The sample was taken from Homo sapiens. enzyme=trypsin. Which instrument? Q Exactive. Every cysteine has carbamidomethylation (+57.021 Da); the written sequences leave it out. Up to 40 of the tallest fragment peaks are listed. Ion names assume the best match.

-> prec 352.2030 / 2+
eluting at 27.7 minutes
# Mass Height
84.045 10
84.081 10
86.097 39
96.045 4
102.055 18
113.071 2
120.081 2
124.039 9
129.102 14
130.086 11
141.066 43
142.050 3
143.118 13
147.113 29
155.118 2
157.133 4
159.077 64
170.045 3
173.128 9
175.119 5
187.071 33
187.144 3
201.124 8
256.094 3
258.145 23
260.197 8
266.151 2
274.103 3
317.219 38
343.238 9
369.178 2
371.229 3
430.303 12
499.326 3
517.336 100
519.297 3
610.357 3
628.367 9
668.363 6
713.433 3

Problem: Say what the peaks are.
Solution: 147.113 is y1 +K, 260.197 is y2 +I, 317.219 is y3 +G, 430.303 is y4 +L, 517.336 is y5 +S, 187.071 is b2 +GE, 274.103 is b3 +S, 129.102 is y1-H2O, 130.086 is y1-NH3, 499.326 is y5-H2O, 628.367 is y6-H2O, 256.094 is b3-H2O, 369.178 is b4-H2O, 159.077 is a2, 173.128 is int SL-CO, 201.124 is int SL, 258.145 is int SLG, 371.229 is int SLGI, 84.045 is imm(E-H2O), 84.081 is imm(K-NH3), 86.097 is imm(L/I), 102.055 is imm(E)

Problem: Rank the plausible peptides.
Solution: GESLGIK
Est. probability: 99%

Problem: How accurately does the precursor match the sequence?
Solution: With a calculated m/z of 352.2029, the error comes to +0.3 ppm.

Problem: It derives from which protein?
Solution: Cysteine and glycine-rich protein 1 (CSRP1, P21291), residues 85 to 91.

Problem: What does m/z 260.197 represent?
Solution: The peak at m/z 260.197 is assigned to y2, which represents the last 2 residues (IK), charge 1+.

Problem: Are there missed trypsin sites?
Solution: No missed sites.